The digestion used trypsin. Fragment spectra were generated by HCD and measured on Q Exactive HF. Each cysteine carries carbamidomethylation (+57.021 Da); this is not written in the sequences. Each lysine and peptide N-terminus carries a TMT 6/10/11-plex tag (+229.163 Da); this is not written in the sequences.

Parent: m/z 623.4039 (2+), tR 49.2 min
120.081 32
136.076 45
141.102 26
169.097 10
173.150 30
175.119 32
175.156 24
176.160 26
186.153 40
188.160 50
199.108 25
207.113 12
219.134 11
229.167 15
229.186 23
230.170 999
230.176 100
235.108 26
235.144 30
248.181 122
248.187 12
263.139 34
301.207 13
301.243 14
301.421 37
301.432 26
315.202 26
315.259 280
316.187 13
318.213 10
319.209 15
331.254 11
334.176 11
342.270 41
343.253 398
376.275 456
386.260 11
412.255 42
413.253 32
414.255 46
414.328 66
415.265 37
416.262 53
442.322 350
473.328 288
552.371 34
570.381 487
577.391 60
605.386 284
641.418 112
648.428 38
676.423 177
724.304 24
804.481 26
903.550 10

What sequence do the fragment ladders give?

The precursor is at m/z 623.4039, its charge is 2+, and its neutral mass is 1244.793 Da.

Beginning at water plus a proton (19.018), read the y ions from the C-terminus:
y1 376.275: +357.257 = K(+229.16)
y2 473.328: +97.053 = P
y3 570.381: +97.053 = P
y4 641.418: +71.037 = A
y5 804.481: +163.063 = Y
y6 903.550: +99.069 = V
MH+ exceeds the last y ion by 342.25, corresponding to L/I with the terminal +229.16

b ions in order from the N-terminus, measured from a proton (1.007):
b1 343.253: +342.246 = L/I with the terminal +229.16
b2 442.322: +99.069 = V
b3 605.386: +163.064 = Y
b4 676.423: +71.037 = A
Remainder from the last b ion to MH+ minus water: 551.37 = a stretch that the mass alone does not identify

The peptide IVYAPPK is the match, with a theoretical mass of 1244.790 Da. Note that the steps do not separate L from I.

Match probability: 99%
Fragment annotation: {"376.275": "y1 +K", "473.328": "y2 +P", "570.381": "y3 +P", "641.418": "y4 +A", "804.481": "y5 +Y", "903.550": "y6 +V", "343.253": "b1 +I", "442.322": "b2 +V", "605.386": "b3 +Y", "676.423": "b4 +A", "552.371": "y3-H2O", "315.259": "a1", "414.328": "a2", "577.391": "a3", "648.428": "a4", "141.102": "internal AP-CO", "169.097": "internal AP", "207.113": "internal YA-CO", "235.108": "internal YA", "235.144": "internal VY-CO", "263.139": "internal VY", "334.176": "internal VYA", "136.076": "imm(Y)", "230.170": "whole tag"}